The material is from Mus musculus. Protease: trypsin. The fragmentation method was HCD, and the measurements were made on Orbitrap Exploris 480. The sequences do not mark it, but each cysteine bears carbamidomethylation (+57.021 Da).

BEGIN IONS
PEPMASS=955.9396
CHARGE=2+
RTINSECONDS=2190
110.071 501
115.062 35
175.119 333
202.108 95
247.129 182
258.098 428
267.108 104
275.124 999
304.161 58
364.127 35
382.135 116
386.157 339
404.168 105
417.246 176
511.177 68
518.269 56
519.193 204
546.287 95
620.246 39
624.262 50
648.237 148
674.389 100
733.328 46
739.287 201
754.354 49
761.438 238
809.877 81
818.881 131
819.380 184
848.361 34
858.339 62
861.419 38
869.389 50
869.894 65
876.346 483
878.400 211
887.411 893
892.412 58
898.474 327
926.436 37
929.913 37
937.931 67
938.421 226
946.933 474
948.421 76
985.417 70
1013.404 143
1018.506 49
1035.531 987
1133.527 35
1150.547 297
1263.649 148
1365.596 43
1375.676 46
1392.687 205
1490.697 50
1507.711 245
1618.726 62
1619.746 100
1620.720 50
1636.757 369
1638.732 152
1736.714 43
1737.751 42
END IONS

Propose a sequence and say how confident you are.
{"HHEDEIDHHSKEIER": "firm"}

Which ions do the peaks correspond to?
b2 at 275.12 | y8 at 1035.53 | y14++ at 887.41 | imm(H) at 110.07 | b7 at 876.35 | parent-H2O++ at 946.93 | y13 at 1636.76 | b3-H2O at 386.16 | y1 at 175.12 | y7 at 898.47 | y12 at 1507.71 | y14-H2O++ at 878.40 | y11 at 1392.69 | b4 at 519.19 | y13++ isotope at 819.38 | a2 at 247.13 | y3 at 417.25 | y10 at 1263.65 | b5 at 648.24 | b8 at 1013.40 | y13++ at 818.88 | int(HED) at 382.14 | b3 at 404.17 | int(HE) at 267.11 | y5 at 674.39 | y4 at 546.29 | y13-H2O++ at 809.88 | a8 at 985.42 | int(HEDE) at 511.18 | b7-H2O at 858.34 | y2 at 304.16 | y8++ at 518.27 | y12-NH3 at 1490.70 | y12++ at 754.35 | y8-NH3 at 1018.51 | b11 at 1365.60 | a5 at 620.25 | int(HED-H2O) at 364.13 | y9-NH3 at 1133.53

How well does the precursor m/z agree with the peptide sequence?
-1.1 ppm, based on a calculated m/z of 955.9406.